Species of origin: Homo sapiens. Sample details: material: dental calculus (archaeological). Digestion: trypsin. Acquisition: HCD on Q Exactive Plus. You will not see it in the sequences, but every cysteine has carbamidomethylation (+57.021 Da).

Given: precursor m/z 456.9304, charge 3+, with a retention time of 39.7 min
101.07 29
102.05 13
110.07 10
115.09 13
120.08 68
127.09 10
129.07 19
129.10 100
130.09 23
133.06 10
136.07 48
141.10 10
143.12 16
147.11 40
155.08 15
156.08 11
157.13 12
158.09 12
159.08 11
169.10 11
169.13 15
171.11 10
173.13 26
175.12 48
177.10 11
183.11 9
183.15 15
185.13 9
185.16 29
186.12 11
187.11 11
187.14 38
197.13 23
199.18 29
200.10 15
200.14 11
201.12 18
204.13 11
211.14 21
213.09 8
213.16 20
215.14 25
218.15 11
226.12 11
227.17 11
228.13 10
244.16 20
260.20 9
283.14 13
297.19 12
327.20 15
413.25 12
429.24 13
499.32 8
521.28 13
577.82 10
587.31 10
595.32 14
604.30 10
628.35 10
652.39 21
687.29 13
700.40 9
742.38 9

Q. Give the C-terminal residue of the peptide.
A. Arginine [R].

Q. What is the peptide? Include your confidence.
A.
* LTLTCKHQLVR (very high)

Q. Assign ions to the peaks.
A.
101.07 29 Imm-Q
102.05 13 n/a
110.07 10 Imm-H
115.09 13 n/a
120.08 68 n/a
127.09 10 n/a
129.07 19 n/a
129.10 100 n/a
130.09 23 n/a
133.06 10 n/a
136.07 48 n/a
141.10 10 n/a
143.12 16 n/a
147.11 40 n/a
155.08 15 n/a
156.08 11 n/a
157.13 12 n/a
158.09 12 y1-NH3
159.08 11 n/a
169.10 11 n/a
169.13 15 n/a
171.11 10 n/a
173.13 26 n/a
175.12 48 y1
177.10 11 n/a
183.11 9 n/a
183.15 15 n/a
185.13 9 n/a
185.16 29 n/a
186.12 11 n/a
187.11 11 n/a
187.14 38 a2
197.13 23 b2-H2O
199.18 29 n/a
200.10 15 n/a
200.14 11 n/a
201.12 18 n/a
204.13 11 n/a
211.14 21 n/a
213.09 8 n/a
213.16 20 n/a
215.14 25 b2
218.15 11 n/a
226.12 11 n/a
227.17 11 n/a
228.13 10 n/a
244.16 20 n/a
260.20 9 n/a
283.14 13 n/a
297.19 12 n/a
327.20 15 n/a
413.25 12 n/a
429.24 13 n/a
499.32 8 n/a
521.28 13 y8^2+
577.82 10 y9^2+
587.31 10 n/a
595.32 14 n/a
604.30 10 n/a
628.35 10 y10^2+
652.39 21 y5
687.29 13 n/a
700.40 9 n/a
742.38 9 n/a

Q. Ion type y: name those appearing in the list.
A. y1, y5, y8, y9 and y10.